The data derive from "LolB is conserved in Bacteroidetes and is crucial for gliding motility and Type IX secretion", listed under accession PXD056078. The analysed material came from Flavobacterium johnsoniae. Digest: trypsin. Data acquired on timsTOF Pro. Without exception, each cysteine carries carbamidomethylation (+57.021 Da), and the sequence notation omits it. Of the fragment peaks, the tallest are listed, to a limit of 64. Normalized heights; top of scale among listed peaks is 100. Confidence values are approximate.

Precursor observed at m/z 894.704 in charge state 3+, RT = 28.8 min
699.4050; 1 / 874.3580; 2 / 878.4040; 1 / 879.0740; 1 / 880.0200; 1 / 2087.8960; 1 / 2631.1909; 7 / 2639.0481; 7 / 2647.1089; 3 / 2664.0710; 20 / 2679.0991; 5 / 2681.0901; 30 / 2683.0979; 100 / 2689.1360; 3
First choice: FGGKDTDGDGIYDKDDACPDVAGLK, carrying an iron(III) ion in place of three protons (+52.911 Da) at an undetermined site 40%
Precursor neutral mass: 2681.090 Da
Fragment assignments:
| m/z | ion |
|---|---|
| 699.4050 | y7 |